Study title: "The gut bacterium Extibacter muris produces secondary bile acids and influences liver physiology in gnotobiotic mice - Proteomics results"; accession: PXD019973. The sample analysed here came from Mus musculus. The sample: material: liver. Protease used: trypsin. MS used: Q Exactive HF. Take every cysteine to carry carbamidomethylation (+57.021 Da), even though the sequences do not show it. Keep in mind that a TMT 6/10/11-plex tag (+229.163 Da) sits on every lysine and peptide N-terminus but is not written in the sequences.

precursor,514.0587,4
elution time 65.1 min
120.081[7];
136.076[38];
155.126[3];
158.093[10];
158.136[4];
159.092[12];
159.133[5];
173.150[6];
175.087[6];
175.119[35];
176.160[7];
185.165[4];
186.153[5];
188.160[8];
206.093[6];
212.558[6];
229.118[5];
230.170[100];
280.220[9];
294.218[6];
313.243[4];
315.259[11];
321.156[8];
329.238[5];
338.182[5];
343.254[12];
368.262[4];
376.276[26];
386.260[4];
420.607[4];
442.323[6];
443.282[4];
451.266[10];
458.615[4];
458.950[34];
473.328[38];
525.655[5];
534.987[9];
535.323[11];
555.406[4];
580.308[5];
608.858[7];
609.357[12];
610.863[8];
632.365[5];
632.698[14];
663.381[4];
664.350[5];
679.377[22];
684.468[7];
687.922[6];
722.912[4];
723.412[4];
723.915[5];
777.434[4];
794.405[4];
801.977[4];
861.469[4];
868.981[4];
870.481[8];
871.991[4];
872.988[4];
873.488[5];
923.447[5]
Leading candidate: KWKEDVELYR
Estimated confidence: confident, 99%
Modifications: only the fixed ones
Elemental formula: C87[13C]12H156N19[15N]3O24
Precursor error: +3.9 ppm
Explained intensity: 51%
Cleavages seen: 8 of 9
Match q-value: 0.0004
From protein: Apolipoprotein A-I (Apoa1, Q00623)
Organism: Mus musculus
Precursor neutral mass: 2052.206 Da
Order taken from the database: W2-K3
Fragment annotation: 175.119 is y1, 338.182 is y2, 451.266 is y3, 580.308 is y4, 679.377 is y5, 794.405 is y6, 923.447 is y7, 294.218 is b1^2, 420.607 is b4^3, 687.922 is b5^2, 458.950 is b5^3, 801.977 is b7^2, 534.987 is b7^3, 158.093 is y1-17, 321.156 is y2-17, 136.076 is Y immonium, 159.092 is W immonium, 230.170 is whole tag, 535.323 is b7^3 iso1